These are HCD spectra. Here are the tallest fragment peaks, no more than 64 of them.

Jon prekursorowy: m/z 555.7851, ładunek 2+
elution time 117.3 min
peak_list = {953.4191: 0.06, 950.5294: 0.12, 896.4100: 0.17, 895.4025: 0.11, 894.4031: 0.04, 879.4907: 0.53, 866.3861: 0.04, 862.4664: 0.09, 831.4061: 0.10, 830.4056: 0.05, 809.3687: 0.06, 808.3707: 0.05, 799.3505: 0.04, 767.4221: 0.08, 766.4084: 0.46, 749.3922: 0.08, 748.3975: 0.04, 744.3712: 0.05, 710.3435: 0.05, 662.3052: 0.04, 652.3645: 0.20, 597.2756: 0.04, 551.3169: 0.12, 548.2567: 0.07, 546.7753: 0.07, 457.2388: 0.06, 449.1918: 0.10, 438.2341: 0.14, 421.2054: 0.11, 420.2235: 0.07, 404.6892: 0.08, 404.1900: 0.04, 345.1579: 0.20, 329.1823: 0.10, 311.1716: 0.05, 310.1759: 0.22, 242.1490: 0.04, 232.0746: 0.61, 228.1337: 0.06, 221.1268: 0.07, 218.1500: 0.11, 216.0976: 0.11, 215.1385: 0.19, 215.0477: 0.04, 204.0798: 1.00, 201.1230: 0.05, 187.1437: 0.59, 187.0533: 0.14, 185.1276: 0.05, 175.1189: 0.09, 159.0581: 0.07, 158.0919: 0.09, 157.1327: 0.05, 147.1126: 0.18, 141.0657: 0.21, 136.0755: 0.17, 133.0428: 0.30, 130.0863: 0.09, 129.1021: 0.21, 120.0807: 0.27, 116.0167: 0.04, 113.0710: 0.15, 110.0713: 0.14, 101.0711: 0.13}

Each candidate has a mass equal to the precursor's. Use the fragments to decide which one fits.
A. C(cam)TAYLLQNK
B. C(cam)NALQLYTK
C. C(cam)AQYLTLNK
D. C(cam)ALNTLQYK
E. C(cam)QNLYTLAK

D: C(cam)ALNTLQYK. Tally of matched b and y ions: 2 for A, 3 for B, 4 for C, 10 for D and 3 for E.

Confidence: secure, 99%
Fragment annotation: 101.0711 [imm Q], 129.1021 [y1-H2O], 130.0863 [y1-NH3], 133.0428 [a1], 136.0755 [imm Y], 147.1126 [y1], 157.1327 [int. AL-CO], 185.1276 [int. AL], 187.1437 [int. TL-CO], 204.0798 [a2], 215.1385 [int. TL], 216.0976 [int. NT], 228.1337 [int. LN], 232.0746 [b2], 242.1490 [int. LQ], 310.1759 [y2], 311.1716 [int. LNT-H2O], 329.1823 [int. LNT], 345.1579 [b3], 420.2235 [y3-H2O], 421.2054 [y3-NH3], 438.2341 [y3], 457.2388 [int. NTLQ], 546.7753 [prec-H2O++], 551.3169 [y4], 652.3645 [y5], 748.3975 [y6-H2O], 766.4084 [y6], 862.4664 [y7-NH3], 879.4907 [y7], 950.5294 [y8]